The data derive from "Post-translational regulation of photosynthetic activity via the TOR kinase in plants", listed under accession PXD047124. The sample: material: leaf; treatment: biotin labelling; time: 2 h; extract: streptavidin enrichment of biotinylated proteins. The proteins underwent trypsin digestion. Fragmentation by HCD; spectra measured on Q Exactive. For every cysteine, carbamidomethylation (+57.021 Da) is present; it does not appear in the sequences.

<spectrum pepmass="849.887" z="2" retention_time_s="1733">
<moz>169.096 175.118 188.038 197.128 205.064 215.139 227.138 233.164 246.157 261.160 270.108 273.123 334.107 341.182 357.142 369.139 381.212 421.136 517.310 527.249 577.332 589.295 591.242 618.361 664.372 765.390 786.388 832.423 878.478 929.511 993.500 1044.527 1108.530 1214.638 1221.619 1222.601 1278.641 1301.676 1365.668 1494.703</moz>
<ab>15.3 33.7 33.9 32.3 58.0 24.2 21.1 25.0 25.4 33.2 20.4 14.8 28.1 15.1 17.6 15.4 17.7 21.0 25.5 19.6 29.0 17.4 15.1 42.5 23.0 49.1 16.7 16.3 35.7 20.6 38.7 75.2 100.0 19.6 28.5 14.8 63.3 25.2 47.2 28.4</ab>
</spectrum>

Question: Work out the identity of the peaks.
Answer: 175.118 (y1 +R), 246.157 (y2 +A), 517.310 (y5 +SLA), 618.361 (y6 +T), 765.390 (y7 +M[+15.9949]), 878.478 (y8 +I), 993.500 (y9 +D), 1108.530 (y10 +D), 1221.619 (y11 +I), 1278.641 (y12 +G), 1365.668 (y13 +S), 1494.703 (y14 +E), 205.064 (b2 +GM[+15.9949]), 334.107 (b3 +E), 421.136 (b4 +S), 591.242 (b6 +GI), 929.511 (y9-CH4SO), 1044.527 (y10-CH4SO), 1214.638 (y12-CH4SO), 1301.676 (y13-CH4SO), 270.108 (b3-CH4SO), 357.142 (b4-CH4SO), 527.249 (b6-CH4SO)

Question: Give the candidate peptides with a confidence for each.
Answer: GM[+15.9949]ESGIDDIM[+15.9949]TSLAAR
Assignment confidence: confident

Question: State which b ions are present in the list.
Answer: b2, b3, b4 and b6.